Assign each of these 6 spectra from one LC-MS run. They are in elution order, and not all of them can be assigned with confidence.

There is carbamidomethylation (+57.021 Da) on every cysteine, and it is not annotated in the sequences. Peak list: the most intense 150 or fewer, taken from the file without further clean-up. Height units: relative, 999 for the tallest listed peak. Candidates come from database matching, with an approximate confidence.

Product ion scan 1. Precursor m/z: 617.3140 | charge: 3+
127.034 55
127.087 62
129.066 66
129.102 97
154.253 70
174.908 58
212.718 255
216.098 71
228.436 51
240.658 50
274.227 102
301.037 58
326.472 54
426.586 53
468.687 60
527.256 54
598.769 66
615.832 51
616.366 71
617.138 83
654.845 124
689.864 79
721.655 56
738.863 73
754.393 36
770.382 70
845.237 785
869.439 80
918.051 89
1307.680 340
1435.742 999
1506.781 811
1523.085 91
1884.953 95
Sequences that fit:
* GASQAGAPQGRVPEARPNS (prob. 0.90)
Mods: none
Bonds covered: 7 of 18
Peptide ends: one end was not made by the enzyme
Annotation:
b2	129.07
b3	216.10
y5-NH3	527.26
y13 2+	689.86
y7	770.38
y12	1307.68
y14	1435.74
y15	1506.78

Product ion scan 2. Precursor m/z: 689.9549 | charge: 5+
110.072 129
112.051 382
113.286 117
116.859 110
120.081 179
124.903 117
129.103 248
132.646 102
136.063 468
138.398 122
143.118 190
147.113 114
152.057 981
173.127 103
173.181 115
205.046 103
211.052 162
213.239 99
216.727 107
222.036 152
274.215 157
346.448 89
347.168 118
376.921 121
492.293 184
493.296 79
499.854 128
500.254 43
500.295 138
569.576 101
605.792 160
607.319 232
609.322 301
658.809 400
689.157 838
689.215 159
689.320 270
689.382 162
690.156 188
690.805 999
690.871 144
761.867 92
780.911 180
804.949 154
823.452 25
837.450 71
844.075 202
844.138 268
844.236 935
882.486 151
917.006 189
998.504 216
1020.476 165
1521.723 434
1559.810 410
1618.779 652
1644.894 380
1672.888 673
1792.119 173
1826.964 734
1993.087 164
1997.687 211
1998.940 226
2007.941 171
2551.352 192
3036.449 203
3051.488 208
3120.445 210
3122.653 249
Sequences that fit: unknown

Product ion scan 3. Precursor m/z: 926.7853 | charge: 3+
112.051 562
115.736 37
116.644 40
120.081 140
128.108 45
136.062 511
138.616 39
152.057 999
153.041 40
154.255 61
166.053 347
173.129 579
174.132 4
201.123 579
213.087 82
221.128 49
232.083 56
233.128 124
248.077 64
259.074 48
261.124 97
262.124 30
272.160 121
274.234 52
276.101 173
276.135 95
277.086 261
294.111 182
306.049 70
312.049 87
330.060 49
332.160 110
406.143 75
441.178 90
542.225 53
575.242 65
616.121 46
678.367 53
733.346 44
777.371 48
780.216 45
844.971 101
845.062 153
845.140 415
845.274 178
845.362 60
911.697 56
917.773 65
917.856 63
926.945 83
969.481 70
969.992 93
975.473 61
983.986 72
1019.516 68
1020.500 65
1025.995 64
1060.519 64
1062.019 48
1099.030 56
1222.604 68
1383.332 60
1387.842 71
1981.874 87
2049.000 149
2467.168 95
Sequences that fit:
* SLAPYAQDTQEKLNHQLEGLTFQM[+15.9949] (prob. 0.90)
Mods: oxidation on M24
Bonds covered: 7 of 23
Peptide ends: one end was not made by the enzyme
Annotation:
imm. F	120.08
y1	166.05
a2	173.13
a2 isotope	174.13
b2	201.12
b3	272.16
y2-H2O	276.10
y2-NH3	277.09
y2	294.11
int(APY)	332.16
y3	441.18
y4	542.23
int(PYAQD)	575.24
y7-CH4SO	777.37
b17 2+	969.48
b18-H2O	2049.00

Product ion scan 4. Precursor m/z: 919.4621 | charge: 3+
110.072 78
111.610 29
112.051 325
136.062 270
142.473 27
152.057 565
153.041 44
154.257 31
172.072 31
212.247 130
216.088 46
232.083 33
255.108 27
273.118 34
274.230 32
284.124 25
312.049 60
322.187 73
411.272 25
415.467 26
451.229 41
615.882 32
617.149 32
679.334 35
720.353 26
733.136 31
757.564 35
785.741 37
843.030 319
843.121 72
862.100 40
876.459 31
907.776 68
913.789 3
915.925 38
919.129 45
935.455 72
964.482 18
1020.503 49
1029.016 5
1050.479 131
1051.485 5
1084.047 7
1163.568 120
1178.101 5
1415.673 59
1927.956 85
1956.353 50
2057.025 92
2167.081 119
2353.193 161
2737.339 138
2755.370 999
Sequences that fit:
* GNTEGLQKSLAELGGHLDQQVEEFR via the M+1 peak (prob. 0.90)
Mods: none
Bonds covered: 9 of 24
Annotation:
imm. H	110.07
b2	172.07
b3-H2O	255.11
b3	273.12
y2	322.19
y3	451.23
y5	679.33
y23 3+	862.10
prec 3+	919.13
y7	935.46
y17 2+	964.48
y8	1050.48
y8 isotope	1051.49
y19-NH3 2+	1084.05
y9	1163.57
y17	1927.96
y19-NH3	2167.08
prec	2755.37

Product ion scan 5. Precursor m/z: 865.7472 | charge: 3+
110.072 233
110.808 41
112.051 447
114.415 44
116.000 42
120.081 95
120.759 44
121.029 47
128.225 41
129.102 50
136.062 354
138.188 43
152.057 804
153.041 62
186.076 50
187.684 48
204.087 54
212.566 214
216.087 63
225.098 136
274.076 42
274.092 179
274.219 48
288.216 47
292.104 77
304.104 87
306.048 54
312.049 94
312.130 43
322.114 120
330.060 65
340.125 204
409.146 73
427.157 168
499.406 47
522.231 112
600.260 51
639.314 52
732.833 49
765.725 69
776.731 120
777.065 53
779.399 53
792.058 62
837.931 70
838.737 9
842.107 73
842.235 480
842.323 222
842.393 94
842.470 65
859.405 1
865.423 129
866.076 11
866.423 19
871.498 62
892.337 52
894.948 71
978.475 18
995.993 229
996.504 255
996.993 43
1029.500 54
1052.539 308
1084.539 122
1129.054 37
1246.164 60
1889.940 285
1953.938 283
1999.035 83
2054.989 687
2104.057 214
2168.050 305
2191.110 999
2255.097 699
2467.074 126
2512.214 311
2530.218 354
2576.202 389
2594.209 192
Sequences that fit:
* DSHSLTTNIM[+15.9949]EILRGDFSSANNR via the M+1 peak (prob. 0.60)
Annotation:
imm. H	110.07
imm. F	120.08
a3	312.13
b3-H2O	322.11
b3	340.13
b4-H2O	409.15
b4	427.16
b5-H2O	522.23
prec-H2O 3+	859.41
y19-CH4SO 2+	1052.54
y19 2+	1084.54
y17-CH4SO	1889.94
y17	1953.94
y18	2054.99
y19	2168.05
y20-CH4SO	2191.11
y20	2255.10
prec	2594.21

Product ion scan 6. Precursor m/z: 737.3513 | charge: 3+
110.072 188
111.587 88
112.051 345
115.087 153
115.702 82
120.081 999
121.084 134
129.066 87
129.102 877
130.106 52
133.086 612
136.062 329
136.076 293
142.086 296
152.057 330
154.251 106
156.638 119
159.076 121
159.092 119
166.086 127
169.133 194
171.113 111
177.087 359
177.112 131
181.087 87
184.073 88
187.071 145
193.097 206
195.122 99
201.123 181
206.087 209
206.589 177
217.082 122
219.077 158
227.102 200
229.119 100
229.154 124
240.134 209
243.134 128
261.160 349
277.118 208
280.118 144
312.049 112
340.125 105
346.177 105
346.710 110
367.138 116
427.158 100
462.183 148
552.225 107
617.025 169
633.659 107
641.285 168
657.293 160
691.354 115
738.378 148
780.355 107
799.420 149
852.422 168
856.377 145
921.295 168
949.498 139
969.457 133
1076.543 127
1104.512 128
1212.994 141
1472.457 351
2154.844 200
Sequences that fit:
* DSHSLTTNIM[+15.9949]EILRGDFSSA (prob. 0.90)
Mods: oxidation on M10
Bonds covered: 7 of 19
Peptide ends: one end was not made by the enzyme
Annotation:
imm. H	110.07
imm. F	120.08
imm. F isotope	121.08
y2-H2O	159.08
y2	177.09
b3	340.13
b4	427.16
b6	641.29
y8	852.42
b8	856.38
b9	969.46
y10-H2O	1076.54

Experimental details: The biological source of the sample is Homo sapiens. The study characterizes the low molecular weight peptidome of human wound fluids (sterile acute drainage fluid after mastectomy, and dressing fluid from non-infected and infected facial skin graft wounds) to find biomarkers and antimicrobial peptides. Proteins were subjected to digestion with trypsin.